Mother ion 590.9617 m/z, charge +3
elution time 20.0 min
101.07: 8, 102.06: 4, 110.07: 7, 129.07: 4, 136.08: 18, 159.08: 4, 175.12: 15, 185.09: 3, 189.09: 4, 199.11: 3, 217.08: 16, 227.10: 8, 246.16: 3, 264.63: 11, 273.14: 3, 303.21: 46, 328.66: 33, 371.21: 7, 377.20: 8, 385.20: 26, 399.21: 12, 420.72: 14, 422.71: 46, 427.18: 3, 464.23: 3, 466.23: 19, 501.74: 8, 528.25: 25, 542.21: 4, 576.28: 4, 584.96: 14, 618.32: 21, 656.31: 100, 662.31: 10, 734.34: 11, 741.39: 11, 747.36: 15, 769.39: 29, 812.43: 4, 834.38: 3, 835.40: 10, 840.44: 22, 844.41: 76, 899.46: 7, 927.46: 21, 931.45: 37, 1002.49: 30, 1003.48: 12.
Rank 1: RGNAEQIASPEAEDKR, 99%
Modified residues: none
Theoretical neutral mass: 1769.8656 Da
Precursor error: -1.3 ppm
Backbone bonds with an ion: 10 of 15
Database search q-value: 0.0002
Order taken from the database: R1-A4, A12-D14
Peak labels:
- Q immonium, 101.07
- E immonium, 102.06
- int(AS), 159.08
- y1, 175.12
- int(SP), 185.09
- int(PE-CO), 199.11
- int(PE), 227.10
- b5++, 264.63
- y2, 303.21
- b6++, 328.66
- b7++, 385.20
- b4, 399.21
- b8++, 420.72
- y7++, 422.71
- int(PEAE), 427.18
- b9++, 464.23
- y8++, 466.23
- y9++, 501.74
- b5, 528.25
- int(PEAED), 542.21
- prec-H2O+++, 584.96
- y5, 618.32
- b6, 656.31
- y6, 747.36
- b7, 769.39
- a8, 812.43
- b8, 840.44
- y7, 844.41
- b9, 927.46
- y8, 931.45
- y9, 1002.49

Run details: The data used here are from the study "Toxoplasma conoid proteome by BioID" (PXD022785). The sample is from Toxoplasma gondii RH. Sample conditions: strain: RH Δku80 TATi; material: tachyzoites; treatment: biotin; dose: 150 µM; time: 24 h; medium: ED1 medium in human foreskin fibroblasts; extract: streptavidin pulldown. Peptides were produced with trypsin as the protease. MS instrument: Q Exactive.